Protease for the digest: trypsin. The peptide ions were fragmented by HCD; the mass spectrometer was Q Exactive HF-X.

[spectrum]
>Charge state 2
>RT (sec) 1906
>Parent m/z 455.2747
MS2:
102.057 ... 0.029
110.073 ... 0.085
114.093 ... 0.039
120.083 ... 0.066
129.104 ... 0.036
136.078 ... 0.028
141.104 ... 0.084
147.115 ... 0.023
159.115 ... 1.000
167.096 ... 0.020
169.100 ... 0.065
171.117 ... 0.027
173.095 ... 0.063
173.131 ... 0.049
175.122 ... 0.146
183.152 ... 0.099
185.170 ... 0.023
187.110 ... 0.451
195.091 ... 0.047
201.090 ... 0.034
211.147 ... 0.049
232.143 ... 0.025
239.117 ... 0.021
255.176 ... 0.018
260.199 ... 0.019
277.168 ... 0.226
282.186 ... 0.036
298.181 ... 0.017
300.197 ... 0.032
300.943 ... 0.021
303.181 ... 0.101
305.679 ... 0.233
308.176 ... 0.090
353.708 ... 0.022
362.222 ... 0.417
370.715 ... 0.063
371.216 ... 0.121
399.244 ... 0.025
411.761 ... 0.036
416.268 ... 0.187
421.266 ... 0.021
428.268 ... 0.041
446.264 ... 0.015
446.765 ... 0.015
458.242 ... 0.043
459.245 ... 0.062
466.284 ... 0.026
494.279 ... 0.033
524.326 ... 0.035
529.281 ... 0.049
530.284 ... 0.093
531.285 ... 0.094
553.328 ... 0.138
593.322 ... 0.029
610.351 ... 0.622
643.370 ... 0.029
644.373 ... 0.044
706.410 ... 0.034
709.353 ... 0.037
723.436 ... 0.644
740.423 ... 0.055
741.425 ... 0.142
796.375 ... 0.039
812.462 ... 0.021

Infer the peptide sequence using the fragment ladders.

The precursor m/z of 455.2747 at charge 2+ translates to a neutral mass of 908.535 Da.

y series, read from the C-terminus, starting from water plus a proton (19.018):
y1 175.122: +156.104 = R
y2 303.181: +128.059 = Q
y3 416.268: +113.087 = L/I
y4 553.328: +137.060 = H
y5 610.351: +57.023 = G
y6 723.436: +113.085 = L/I
From the last y ion up to MH+: 186.11 = a gap, perhaps S + V

In the b series, reading runs from the N-terminus and begins at a proton (1.007):
b2 187.110: +186.103 = a gap, perhaps S + V
b3 300.197: +113.087 = L/I
b5 494.279: +194.082 = a gap, perhaps G + H
What remains between the final b ion and the whole peptide (MH+, less water)? 397.25 = a gap, not read here

These singly charged ions give only part of the sequence: <186.103>LGHLQR. Any L could be I.

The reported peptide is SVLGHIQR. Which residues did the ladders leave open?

- SV: calculated 186.100, observed 186.103
The whole peptide comes to 908.519 Da, against 908.535 measured.

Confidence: 99%
Identified fragments:
- immonium H, 110.07
- a2, 159.12
- int. GH-CO, 167.10
- b2-H2O, 169.10
- int. LG, 171.12
- y1, 175.12
- b2, 187.11
- int. GH, 195.09
- y4 2+, 277.17
- b3-H2O, 282.19
- b3, 300.20
- y2, 303.18
- y5 2+, 305.68
- int. LGH, 308.18
- y6-NH3 2+, 353.71
- y6 2+, 362.22
- y3-NH3, 399.24
- y7 2+, 411.76
- y3, 416.27
- prec-H2O 2+, 446.26
- prec-NH3 2+, 446.77
- a5, 466.28
- b5, 494.28
- y4, 553.33
- y5-NH3, 593.32
- y5, 610.35
- y6-NH3, 706.41
- y6, 723.44